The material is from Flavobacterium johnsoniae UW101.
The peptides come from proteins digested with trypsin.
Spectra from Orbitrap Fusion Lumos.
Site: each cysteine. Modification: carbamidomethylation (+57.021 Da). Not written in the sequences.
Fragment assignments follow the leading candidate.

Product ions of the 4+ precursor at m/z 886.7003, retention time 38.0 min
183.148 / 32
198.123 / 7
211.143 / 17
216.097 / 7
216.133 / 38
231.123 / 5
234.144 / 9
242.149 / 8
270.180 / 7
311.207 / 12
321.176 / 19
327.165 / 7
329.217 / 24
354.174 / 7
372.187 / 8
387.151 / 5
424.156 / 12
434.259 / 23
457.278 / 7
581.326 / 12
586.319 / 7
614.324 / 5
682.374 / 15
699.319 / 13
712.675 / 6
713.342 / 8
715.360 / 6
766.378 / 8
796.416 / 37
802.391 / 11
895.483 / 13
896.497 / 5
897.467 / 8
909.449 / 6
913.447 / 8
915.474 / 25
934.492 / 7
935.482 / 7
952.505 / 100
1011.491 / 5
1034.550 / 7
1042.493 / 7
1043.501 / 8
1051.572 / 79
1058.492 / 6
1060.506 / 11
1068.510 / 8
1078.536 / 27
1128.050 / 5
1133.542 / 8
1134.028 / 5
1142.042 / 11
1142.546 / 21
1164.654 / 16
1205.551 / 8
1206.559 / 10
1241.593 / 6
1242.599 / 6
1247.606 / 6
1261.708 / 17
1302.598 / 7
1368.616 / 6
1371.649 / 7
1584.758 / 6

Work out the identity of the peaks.
- y_2, 234.144
- y_3, 321.176
- y_4, 434.259
- y_5, 581.326
- y_6, 682.374
- y_7, 796.416
- y_8, 895.483
- y_9, 952.505
- y_10, 1051.572
- y_11, 1164.654
- y_12, 1261.708
- b_2, 216.133
- b_3, 329.217
- b_4, 457.278
- b_5, 586.319
- b_6, 715.360
- b_7, 802.391
- b_8, 915.474
- b_9, 1078.536
- b_10, 1241.593
- b_13, 1584.758
- b_18++, 1068.510
- b_18+++, 712.675
- b_19++, 1142.042
- y_9-H2O, 934.492
- y_9-NH3, 935.482
- y_10-NH3, 1034.550
- b_2-H2O, 198.123
- b_3-H2O, 311.207
- b_8-H2O, 897.467
- internal PI-CO, 183.148
- internal PI, 211.143
- internal NT, 216.097
- internal IQ, 242.149
- internal IVG, 270.180
- internal GVNT, 372.187
- internal QEE, 387.151
- internal HNGD, 424.156
- b_19++ 13C, 1142.546
- b_10 13C, 1242.599

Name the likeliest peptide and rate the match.
- SKIQEESLYYETLKHNGDFPIVGVNTFLSSK	high, 99%

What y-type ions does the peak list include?
y2, y3, y4, y5, y6, y7, y8, y9, y10, y11 and y12.

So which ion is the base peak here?
m/z 952.505: y_9, the last 9 residues (GVNTFLSSK), charge 1+.

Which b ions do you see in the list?
b2, b3, b4, b5, b6, b7, b8, b9, b10, b13, b18 and b19.

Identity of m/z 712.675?
For m/z 712.675, the assignment is b_18+++: the first 18 residues (SKIQEESLYYETLKHNGD), charge 3+.